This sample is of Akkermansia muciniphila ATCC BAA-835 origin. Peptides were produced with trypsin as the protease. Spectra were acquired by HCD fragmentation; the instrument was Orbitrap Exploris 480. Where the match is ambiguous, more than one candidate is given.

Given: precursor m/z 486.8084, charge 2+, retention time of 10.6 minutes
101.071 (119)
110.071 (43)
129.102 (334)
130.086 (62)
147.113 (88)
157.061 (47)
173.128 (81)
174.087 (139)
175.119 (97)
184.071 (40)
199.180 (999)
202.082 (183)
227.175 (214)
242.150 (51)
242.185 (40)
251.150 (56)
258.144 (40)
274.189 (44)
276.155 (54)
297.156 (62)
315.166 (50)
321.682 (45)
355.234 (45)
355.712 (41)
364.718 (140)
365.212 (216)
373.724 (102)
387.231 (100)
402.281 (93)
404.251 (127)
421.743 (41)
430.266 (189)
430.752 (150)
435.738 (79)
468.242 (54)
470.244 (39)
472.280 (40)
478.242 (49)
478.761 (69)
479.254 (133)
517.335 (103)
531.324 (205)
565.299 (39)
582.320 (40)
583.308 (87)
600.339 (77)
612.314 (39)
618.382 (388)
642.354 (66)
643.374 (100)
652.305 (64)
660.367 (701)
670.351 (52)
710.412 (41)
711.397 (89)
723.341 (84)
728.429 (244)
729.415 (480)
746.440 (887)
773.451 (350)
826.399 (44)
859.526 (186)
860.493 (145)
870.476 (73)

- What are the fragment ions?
  - y_1+ +K, 147.113
- y_2+ +E, 276.155
- y_3+ +K, 404.251
- y_4+ +L, 517.335
- y_5+ +T, 618.382
- y_6+ +Q, 746.440
- y_6++, 373.724
- y_7+ +I, 859.526
- y_7++, 430.266
- b_2+ +LI, 227.175
- b_3+ +Q, 355.234
- y_1-H2O+, 129.102
- y_1-NH3+, 130.086
- y_2-H2O+, 258.144
- y_6-H2O+, 728.429
- y_6-NH3+, 729.415
- y_6-H2O++, 364.718
- y_6-NH3++, 365.212
- a_2+, 199.180
- internal IQ, 242.150
- internal LK, 242.185
- internal TLKE, 472.280
- immonium Q, 101.071

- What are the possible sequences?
  LIQTLKEK (0.99)

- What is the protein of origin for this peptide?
  Ribosomal RNA small subunit methyltransferase I (rsmI, B2UPG8), residues 99 to 106.

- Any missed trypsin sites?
  1 skipped, after K6.

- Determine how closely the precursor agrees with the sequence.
  +0.7 ppm, based on a calculated m/z of 486.8080.

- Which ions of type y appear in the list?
  y1, y2, y3, y4, y5, y6 and y7.